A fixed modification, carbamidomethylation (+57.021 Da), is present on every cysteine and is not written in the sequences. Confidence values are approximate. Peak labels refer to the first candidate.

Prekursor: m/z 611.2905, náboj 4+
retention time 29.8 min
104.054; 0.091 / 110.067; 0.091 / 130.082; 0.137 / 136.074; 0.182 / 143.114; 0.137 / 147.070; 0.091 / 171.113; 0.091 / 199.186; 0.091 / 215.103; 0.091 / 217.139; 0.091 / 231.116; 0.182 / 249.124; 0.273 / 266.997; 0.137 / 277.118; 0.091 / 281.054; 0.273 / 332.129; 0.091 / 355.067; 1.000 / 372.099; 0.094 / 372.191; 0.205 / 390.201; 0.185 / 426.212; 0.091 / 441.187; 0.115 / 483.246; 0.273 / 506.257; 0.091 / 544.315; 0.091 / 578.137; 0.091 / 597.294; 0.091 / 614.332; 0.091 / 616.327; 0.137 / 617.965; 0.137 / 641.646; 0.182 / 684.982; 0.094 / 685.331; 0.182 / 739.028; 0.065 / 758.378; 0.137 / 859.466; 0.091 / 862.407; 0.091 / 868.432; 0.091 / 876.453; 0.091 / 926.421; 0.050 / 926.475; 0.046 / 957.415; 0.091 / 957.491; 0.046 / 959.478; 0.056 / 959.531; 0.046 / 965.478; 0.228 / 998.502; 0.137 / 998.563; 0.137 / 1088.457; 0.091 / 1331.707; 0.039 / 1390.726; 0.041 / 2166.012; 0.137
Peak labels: 868.432 (y7) | 965.478 (y8) | 483.246 (y8^2) | 684.982 (y17^3) | 2166.012 (y18) | 277.118 (b2) | 390.201 (b3) | 426.212 (y7-NH3^2) | 372.191 (b3-H2O) | 249.124 (a2) | 332.129 (int. MAE) | 104.054 (imm(M)) | 136.074 (imm(Y))
Peptide matches:
#1 EFLMAEIEHYVDPEDKSHPR, 60%

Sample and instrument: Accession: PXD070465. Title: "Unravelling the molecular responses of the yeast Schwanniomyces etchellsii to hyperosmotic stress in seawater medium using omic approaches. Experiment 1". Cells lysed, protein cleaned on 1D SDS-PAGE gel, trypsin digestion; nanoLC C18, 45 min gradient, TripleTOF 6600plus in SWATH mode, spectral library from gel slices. The digesting enzyme was trypsin. Instrument of acquisition: TripleTOF 6600+.